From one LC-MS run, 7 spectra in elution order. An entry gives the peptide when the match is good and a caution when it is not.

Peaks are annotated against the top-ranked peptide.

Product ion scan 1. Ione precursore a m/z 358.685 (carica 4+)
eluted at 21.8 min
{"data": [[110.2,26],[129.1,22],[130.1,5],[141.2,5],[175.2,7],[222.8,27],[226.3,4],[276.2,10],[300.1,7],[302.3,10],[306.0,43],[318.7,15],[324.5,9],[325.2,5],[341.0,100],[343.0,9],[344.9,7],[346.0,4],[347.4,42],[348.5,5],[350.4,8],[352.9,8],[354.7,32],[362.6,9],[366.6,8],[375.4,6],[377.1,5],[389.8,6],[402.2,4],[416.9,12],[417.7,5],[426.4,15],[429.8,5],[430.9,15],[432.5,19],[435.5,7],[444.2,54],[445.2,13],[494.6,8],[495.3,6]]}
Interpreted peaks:
- y1 +R, 175.2
- y2 +T, 276.2
- y3 +A, 347.4
- y4 +P, 444.2
- y4++, 222.8
- b4++, 302.3
- b5++ +E, 366.6
- b6++ +Q, 430.9
- Imm-H, 110.2
- y4 M+1, 445.2
Best match: (+57.02)-HHRDEQKPATR (long shot) or HH(+57.02)RDEQKPATR (long shot) or H(+57.02)HRDEQKPATR (long shot)
These differ only in where the modification sits.
Measured neutral mass: 1430.711 Da

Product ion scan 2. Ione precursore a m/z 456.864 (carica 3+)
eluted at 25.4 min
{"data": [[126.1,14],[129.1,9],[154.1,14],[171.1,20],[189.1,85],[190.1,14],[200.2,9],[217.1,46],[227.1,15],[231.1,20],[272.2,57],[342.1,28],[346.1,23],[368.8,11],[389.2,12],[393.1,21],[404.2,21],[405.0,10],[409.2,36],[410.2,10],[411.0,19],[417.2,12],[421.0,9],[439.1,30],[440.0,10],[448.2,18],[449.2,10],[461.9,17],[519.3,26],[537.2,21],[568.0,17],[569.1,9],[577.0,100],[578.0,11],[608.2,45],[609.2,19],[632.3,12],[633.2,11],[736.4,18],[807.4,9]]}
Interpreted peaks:
- y2 +PR, 272.2
- y3 +H, 409.2
- y4 +Q, 537.2
- y5 +A, 608.2
- y6 +Q, 736.4
- y6++, 368.8
- y7 +A, 807.4
- y7++, 404.2
- y8++ +D, 461.9
- y10++ +DD, 577.0
- b2 +SE, 217.1
- a2, 189.1
- y9++ or y4-H2O, 519.3
- y3 M+1, 410.2
- y5 M+1, 609.2
Best match: SEDDDAQAQHPR (near certain)
PTMs: none; Measured neutral mass: 1367.570 Da; Termini: one end was not made by the enzyme; Residues the ladder does not order: S1-E2, P11-R12

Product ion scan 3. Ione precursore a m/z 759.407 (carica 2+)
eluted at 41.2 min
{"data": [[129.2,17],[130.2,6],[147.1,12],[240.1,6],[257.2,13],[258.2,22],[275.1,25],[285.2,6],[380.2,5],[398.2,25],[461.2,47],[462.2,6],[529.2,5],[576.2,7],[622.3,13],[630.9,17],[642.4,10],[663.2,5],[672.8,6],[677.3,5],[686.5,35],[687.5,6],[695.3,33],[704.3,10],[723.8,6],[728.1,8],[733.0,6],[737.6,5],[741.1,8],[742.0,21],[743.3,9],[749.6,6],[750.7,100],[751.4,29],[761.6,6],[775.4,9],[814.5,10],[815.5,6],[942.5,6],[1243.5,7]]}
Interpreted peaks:
- y1 +K, 147.1
- y2 +Q, 275.1
- y4 +GE, 461.2
- y5 +N(+0.98), 576.2
- y7 +GA, 704.3
- y8 +A, 775.4
- b2 +RK, 285.2
- b3 +L, 398.2
- b5 +PF, 642.4
- b6 +T, 743.3
- b7 +A, 814.5
- b9 +GA, 942.5
- b10++ +N(+0.98), 529.2
- b12 +GE, 1243.5
- b12++, 622.3
- b13++ +Q, 686.5
- b3-H2O, 380.2
- a2 or y2-H2O, 257.2
- precursor-H2O++, 750.7
- precursor-NH3++, 751.4
- y4 M+1, 462.2
- b7 M+1, 815.5
Best match: RKLPFTAGAN(+0.98)GEQK (near certain)
PTMs: deamidation on N10; Measured neutral mass: 1516.799 Da; Residues the ladder does not order: R1-K2, P4-F5, G8-A9, G11-E12

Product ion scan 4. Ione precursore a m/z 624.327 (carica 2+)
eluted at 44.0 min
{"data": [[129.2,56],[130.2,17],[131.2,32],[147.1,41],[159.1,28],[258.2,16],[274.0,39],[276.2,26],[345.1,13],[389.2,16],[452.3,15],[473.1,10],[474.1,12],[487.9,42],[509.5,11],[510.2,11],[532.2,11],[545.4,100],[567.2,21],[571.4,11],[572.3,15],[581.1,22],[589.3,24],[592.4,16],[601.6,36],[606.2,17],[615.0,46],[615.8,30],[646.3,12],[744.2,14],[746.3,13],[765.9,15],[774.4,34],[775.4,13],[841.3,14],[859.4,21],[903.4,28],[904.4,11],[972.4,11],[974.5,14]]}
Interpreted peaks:
- y1 +K, 147.1
- y2 +E, 276.2
- y3 +L, 389.2
- y5 +SL, 589.3
- y6 +K(+57.02), 774.4
- y7 +E, 903.4
- y7++, 452.3
- y8 +A, 974.5
- y8++, 487.9
- y9++ +D, 545.4
- y10++ +A, 581.1
- b2 +SA, 159.1
- b3 +D, 274.0
- b4 +A, 345.1
- b5 +E, 474.1
- b7 +K(+57.02)S, 746.3
- b8 +L, 859.4
- b9 +L, 972.4
- y1-H2O, 129.2
- y2-H2O, 258.2
- b8-H2O, 841.3
- a2, 131.2
- precursor-H2O++, 615.0
- y6 M+1, 775.4
- y7 M+1, 904.4
Best match: SADAEK(+57.02)SLLEK (likely)
Measured neutral mass: 1246.639 Da

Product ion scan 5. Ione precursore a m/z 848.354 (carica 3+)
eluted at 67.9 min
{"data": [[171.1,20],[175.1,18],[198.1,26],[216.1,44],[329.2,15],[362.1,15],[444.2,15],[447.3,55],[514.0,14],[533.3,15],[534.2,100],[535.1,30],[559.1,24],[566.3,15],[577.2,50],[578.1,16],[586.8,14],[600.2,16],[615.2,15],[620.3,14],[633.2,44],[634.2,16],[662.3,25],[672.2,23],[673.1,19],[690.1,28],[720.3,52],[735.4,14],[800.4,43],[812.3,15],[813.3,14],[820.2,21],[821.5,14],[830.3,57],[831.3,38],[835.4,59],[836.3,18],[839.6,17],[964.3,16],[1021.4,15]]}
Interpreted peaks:
- y1 +R, 175.1
- y4 +GSQ, 447.3
- y5 +S, 534.2
- y6 +V, 633.2
- y7 +S, 720.3
- y8 +D, 835.4
- y9 +E, 964.3
- y10 +G, 1021.4
- y13++ +SSQ, 662.3
- y16++ +EEG, 820.2
- b2 +(+57.02)-GT, 216.1
- b5 +MDD, 577.2
- b2-H2O, 198.1
- b3-H2O, 329.2
- b4-H2O, 444.2
- b5-H2O, 559.1
- b6-H2O, 672.2
- y5 M+1, 535.1
- b5 M+1, 578.1
- y6 M+1, 634.2
- y8 M+1, 836.3
Best match: (+57.02)-GTMDDISQEEGSSQGEDSVSGSQR (likely)
Measured neutral mass: 2542.040 Da

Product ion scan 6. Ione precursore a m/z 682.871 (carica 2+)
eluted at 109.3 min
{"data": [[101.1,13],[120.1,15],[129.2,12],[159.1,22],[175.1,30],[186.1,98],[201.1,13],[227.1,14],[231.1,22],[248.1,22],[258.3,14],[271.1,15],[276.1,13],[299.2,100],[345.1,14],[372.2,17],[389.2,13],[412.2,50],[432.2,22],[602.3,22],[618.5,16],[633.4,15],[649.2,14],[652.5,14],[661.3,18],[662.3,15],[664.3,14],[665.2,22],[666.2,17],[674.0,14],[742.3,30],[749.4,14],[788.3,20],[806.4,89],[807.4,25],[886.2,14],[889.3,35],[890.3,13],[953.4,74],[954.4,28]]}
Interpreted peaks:
- y1 +R, 175.1
- y3 +GI, 345.1
- y4 +S, 432.2
- y6 +GL, 602.3
- y7 +M(+15.99), 749.4
- y8 +G, 806.4
- y9 +F, 953.4
- b1 +(+57.02)-A, 129.2
- b2 +G, 186.1
- b3 +L, 299.2
- b4 +L, 412.2
- a1, 101.1
- a3 or y2-NH3, 271.1
- precursor-H2O++, 674.0
- Imm-F, 120.1
- y8 M+1, 807.4
- y9 M+1, 954.4
Best match: (+57.02)-AGLLFGM(+15.99)GLSGIR (very likely)
PTMs: carbamidomethylation on the N-terminus and oxidation on M7; Measured neutral mass: 1363.727 Da; Residues the ladder does not order: G8-L9, G11-I12

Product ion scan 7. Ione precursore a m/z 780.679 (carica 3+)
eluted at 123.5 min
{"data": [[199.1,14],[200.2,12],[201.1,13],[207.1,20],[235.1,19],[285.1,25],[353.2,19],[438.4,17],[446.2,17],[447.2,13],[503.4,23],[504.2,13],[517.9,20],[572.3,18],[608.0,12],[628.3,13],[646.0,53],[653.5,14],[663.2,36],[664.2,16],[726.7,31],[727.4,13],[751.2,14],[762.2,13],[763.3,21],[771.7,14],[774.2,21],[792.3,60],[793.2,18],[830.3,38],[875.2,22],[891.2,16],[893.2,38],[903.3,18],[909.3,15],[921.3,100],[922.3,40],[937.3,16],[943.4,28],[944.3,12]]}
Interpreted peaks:
- y4, 446.2
- y5 +G, 503.4
- y6 +C(+57.02), 663.2
- y7 +E, 792.3
- y8 +E, 921.3
- y9++ +I, 517.9
- b2 +M(+31.99)A, 235.1
- b5 +EDE, 608.0
- b8 +AET, 909.3
- y8-H2O, 903.3
- b8-H2O, 891.2
- b15-H2O++, 830.3
- a2, 207.1
- y6 M+1, 664.2
- y7 M+1, 793.2
- y8 M+1, 922.3
Best match: M(+31.99)AEDEAETIGNLIEEC(+57.02)GGLEK (long shot)
Measured neutral mass: 2339.015 Da

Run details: Digestion protease: trypsin. Fragmentation: HCD. Fragments were measured at unit resolution, so match them within 0.5 m/z.